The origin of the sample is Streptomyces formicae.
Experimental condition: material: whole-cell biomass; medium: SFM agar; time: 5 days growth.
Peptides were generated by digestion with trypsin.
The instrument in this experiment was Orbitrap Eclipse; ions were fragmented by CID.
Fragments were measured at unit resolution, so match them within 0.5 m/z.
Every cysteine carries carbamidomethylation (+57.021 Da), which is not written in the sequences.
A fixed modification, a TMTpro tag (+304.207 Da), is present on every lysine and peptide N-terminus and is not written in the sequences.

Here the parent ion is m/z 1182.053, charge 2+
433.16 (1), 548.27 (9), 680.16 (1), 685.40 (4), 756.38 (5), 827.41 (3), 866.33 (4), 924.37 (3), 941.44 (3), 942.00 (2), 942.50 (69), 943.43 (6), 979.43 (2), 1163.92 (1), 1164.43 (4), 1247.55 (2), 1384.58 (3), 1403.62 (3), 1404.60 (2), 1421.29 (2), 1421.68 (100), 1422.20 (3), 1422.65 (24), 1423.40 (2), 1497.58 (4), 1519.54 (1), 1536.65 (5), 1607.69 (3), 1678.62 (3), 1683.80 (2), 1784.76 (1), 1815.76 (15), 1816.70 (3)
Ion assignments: {"866.33": "y8", "979.43": "y9 +I", "1164.43": "y11 +GQ", "1421.68": "y13 +PC", "1607.69": "y15 +AD", "1678.62": "y16 +A", "1815.76": "y17 +H", "433.16": "b1 +Q", "548.27": "b2 +D", "685.40": "b3 +H", "756.38": "b4 +A", "827.41": "b5 +A", "942.50": "b6 +D", "1384.58": "b10", "1497.58": "b11 +I", "1683.80": "b13 +GE", "1784.76": "b14 +T", "1403.62": "y13-H2O", "924.37": "b6-H2O", "943.43": "b6 iso1", "1816.70": "y17 iso1"}
Leading candidate: QDHAADPCGQIGETAAFDR
P(correct): 99%
Could also be: n/a
Chemical formula: C92[13C]7H152N28[15N]2O35S
Calculated monoisotopic mass: 2362.0933 Da
Share of listed intensity explained: 84%
Bond coverage: 11 of 18
From protein: Alkaline phosphatase (KY5_4199c, A0A291QCJ4)
Protein's organism: Streptomyces formicae
Precursor neutral mass: 2362.091 Da
Order not shown by the fragments: P7-C8, G9-Q10, G12-E13, A15-R19